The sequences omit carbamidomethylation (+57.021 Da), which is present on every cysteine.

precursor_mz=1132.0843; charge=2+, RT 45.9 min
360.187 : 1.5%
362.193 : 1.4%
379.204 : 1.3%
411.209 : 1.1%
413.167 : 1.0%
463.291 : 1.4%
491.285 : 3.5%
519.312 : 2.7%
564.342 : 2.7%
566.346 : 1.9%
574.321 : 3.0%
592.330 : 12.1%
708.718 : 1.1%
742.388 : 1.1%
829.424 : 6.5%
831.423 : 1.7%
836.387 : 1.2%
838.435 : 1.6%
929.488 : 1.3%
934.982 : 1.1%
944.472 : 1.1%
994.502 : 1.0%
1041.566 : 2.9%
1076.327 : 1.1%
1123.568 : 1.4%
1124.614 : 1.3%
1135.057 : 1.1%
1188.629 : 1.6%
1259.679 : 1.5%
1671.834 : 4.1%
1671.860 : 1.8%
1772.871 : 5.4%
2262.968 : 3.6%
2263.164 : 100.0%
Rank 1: LYTITPEGEAFLVSNEQPVR, probable
PTMs: none
Explained intensity: 85%
Bonds covered: 7 of 19
Species: Caulobacter vibrioides
Order not shown by the fragments: L1-I4, P6-E9, L12-V13, N15-R20
Fragment annotation: b3-H2O = 360.187 | int. PEGE = 413.167 | a4 = 463.291 | b4 = 491.285 | a5 = 564.342 | b5-H2O = 574.321 | b5 = 592.330 | y6 = 742.388 | y7 = 829.424 | y17-NH3^2 = 934.982 | y9 = 1041.566 | precursor-NH3^2 = 1123.568 | y10 = 1188.629 | y11 = 1259.679 | y15 = 1671.834 | y16 = 1772.871 | precursor = 2263.164

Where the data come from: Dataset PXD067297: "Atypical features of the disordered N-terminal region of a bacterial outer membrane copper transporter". organism=Caulobacter vibrioides NA1000. Experimental condition: strain: NA1000; medium: PYE. Proteins were digested with trypsin. Spectrometer: timsTOF Pro.